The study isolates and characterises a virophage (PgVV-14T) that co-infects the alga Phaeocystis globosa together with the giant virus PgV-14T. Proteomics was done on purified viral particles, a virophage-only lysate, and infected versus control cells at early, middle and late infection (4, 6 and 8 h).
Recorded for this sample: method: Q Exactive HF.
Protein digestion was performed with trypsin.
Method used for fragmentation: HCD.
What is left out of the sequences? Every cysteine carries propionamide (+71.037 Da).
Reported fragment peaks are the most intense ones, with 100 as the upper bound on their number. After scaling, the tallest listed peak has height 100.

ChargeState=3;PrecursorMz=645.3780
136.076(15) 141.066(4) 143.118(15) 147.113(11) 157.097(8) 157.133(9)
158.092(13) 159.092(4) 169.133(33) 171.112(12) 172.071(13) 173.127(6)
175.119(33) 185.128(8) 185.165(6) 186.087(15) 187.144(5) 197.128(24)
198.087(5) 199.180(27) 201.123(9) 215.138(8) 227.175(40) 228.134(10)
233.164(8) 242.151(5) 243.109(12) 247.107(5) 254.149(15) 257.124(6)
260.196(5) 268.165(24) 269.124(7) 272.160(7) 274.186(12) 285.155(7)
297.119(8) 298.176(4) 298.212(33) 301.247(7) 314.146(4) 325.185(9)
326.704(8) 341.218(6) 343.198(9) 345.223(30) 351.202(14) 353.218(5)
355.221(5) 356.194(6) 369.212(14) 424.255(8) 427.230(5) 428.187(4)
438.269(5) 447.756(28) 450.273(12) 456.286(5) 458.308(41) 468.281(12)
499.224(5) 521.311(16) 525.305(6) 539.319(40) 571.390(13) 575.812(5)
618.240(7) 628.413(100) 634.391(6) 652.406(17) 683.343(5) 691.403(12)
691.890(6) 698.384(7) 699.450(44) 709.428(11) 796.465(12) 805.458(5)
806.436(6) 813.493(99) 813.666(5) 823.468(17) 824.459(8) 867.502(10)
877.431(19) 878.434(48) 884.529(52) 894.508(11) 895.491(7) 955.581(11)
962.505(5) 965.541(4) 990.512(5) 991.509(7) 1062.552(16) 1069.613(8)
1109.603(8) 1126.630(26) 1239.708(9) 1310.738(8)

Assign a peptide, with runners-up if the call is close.
1. GVPVATVAIGNAANAGLLAVR: 0.99

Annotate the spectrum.
157.097 b2, 158.092 y1-NH3, 175.119 y1, 242.151 int. AIG, 243.109 int. GNA, 254.149 b3, 257.124 int. NAA, 268.165 int. PVA, 272.160 int. VAT, 274.186 y2, 285.155 int. IGN, 298.212 int. LLA, 314.146 int. GNAA, 341.218 int. VAIG, 343.198 int. ATVA, 345.223 y3, 353.218 b4, 356.194 int. AIGN, 369.212 int. PVAT, 424.255 b5, 458.308 y4, 468.281 int. PVATV, 525.305 b6, 539.319 int. PVATVA, 571.390 y5, 628.413 y6, 699.450 y7, 796.465 y8-NH3, 813.493 y8, 867.502 y9-NH3, 884.529 y9, 1069.613 y11, 1109.603 y12-NH3, 1126.630 y12, 1239.708 y13